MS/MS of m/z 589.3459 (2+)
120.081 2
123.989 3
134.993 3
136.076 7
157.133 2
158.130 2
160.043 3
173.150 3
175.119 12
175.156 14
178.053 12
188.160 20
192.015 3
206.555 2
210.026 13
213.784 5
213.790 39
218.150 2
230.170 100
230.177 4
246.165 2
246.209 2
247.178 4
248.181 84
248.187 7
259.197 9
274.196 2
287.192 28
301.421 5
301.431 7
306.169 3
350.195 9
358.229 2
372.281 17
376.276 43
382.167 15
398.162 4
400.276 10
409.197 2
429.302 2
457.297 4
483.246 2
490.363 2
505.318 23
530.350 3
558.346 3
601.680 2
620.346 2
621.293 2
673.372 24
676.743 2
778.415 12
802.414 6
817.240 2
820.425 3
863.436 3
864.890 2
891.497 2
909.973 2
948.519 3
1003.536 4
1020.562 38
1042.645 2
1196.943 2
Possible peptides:
#1 [TMT6plex]-GLGTDEK[TMT6plex] (0.60)
#2 [TMT6plex]-GIGTDEK[TMT6plex] (0.40)
Observed mass: 1176.677 Da
Peak assignments (first sequence):
ion	m/z
intact tag	230.170
y1	376.276
b1	287.192
b5	673.372
y2	505.318
a2	372.281
y5	778.415
b2	400.276
a1	259.197
b6	802.414
b3	457.297
a4	530.350
b4	558.346
y6	891.497
y3	620.346
a3	429.302

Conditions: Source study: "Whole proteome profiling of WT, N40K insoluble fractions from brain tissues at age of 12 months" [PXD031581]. The sample was obtained from Mus musculus. Experimental condition: run type: fraction series; material: hippocampus; time: 12 months of age; extract: RIPA-insoluble fraction (8 M urea, 2% SDS); tmt mix: wild type and N40K transgenic; fraction: 35. Cleavage enzyme: trypsin. The instrument in this experiment was Q Exactive HF; ions were fragmented by HCD.